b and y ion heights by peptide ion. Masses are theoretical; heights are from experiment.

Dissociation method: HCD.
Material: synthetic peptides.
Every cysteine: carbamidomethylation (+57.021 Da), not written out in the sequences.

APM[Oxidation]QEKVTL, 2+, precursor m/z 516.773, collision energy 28
132.102 10 y(1)
169.097 8 b(2)
233.150 41 y(2)
316.133 2 b(3)
332.218 2 y(3)
351.168 2 b(6)++
400.702 4 b(7)++
432.728 9 y(7)++
444.191 3 b(4)
451.226 22 b(8)++
460.313 5 y(4)
481.255 100 y(8)++
573.234 8 b(5)
589.356 5 y(5)
701.329 10 b(6)
717.414 9 y(6)
800.397 21 b(7)
864.450 14 y(7)
901.445 6 b(8)
961.502 1 y(8)

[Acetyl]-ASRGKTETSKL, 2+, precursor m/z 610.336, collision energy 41
201.087 5 b(2)
260.197 92 y(2)
322.180 7 b(6)++
347.229 16 y(3)
357.188 58 b(3)
386.701 7 b(7)++
414.210 27 b(4)
448.277 9 y(4)
480.741 10 b(9)++
542.305 47 b(5)
544.788 54 b(10)++
643.352 28 b(6)
772.395 100 b(7)
873.442 44 b(8)
960.474 49 b(9)

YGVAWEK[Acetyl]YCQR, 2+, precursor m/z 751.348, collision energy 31
175.119 8 y(1)
221.092 41 b(2)
303.178 6 y(2)
320.160 39 b(3)
391.198 11 b(4)
463.208 20 y(3)
520.248 1 b(8)++
556.253 8 y(7)++
577.277 4 b(5)
591.772 3 y(8)++
626.271 37 y(4)
706.320 3 b(6)
796.377 54 y(5)
876.425 2 b(7)
925.420 89 y(6)
1111.499 100 y(7)
1182.536 72 y(8)
1281.604 4 y(9)
1338.626 8 y(10)

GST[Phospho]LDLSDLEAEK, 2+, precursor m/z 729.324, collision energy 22
145.061 2 b(2)
147.113 9 y(1)
276.155 6 y(2)
326.075 17 b(3)
347.193 13 y(3)
439.159 17 b(4)
476.235 9 y(4)
554.186 29 b(5)
589.319 8 y(5)
667.270 13 b(6)
704.346 23 y(6)
754.302 3 b(7)
791.378 63 y(7)
904.462 49 y(8)
1019.489 100 y(9)
1132.573 18 y(10)
1311.535 4 b(12)

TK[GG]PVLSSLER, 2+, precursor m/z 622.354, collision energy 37
175.119 8 y(1)
344.193 7 b(2)
450.761 2 y(8)++
504.278 2 y(4)
571.830 1 y(9)++
591.310 6 y(5)
704.394 11 y(6)
803.462 4 y(7)
900.515 100 y(8)

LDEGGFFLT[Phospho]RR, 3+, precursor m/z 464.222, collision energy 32
175.119 100 y(1)
229.118 93 b(2)
313.163 11 y(4)++
331.220 21 y(2)
517.253 9 y(8)++
639.287 25 y(10)++
772.387 8 y(5)

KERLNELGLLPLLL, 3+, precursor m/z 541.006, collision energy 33
132.102 27 y(1)
245.186 26 y(2)
442.253 3 b(7)++
455.323 3 y(4)
470.764 7 b(8)++
527.306 53 b(9)++
583.848 100 b(10)++
632.375 48 b(11)++
688.917 28 b(12)++
745.459 3 b(13)++
770.416 1 b(6)
883.500 2 b(7)
940.521 2 b(8)
1053.605 7 b(9)
1166.689 9 b(10)

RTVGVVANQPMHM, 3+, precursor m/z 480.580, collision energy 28
150.058 6 y(1)
257.161 2 b(5)++
258.109 7 y(4)++
287.117 24 y(2)
306.695 6 b(6)++
342.214 4 b(7)++
357.224 1 b(3)
379.160 3 y(6)++
399.235 4 b(8)++
414.246 21 b(4)
414.678 1 y(7)++
418.158 5 y(3)
463.264 7 b(9)++
513.314 100 b(5)
515.211 52 y(4)
612.383 62 b(6)
643.269 3 y(5)
683.420 24 b(7)
757.312 19 y(6)
797.463 8 b(8)
828.349 17 y(7)
925.521 3 b(9)
927.418 2 y(8)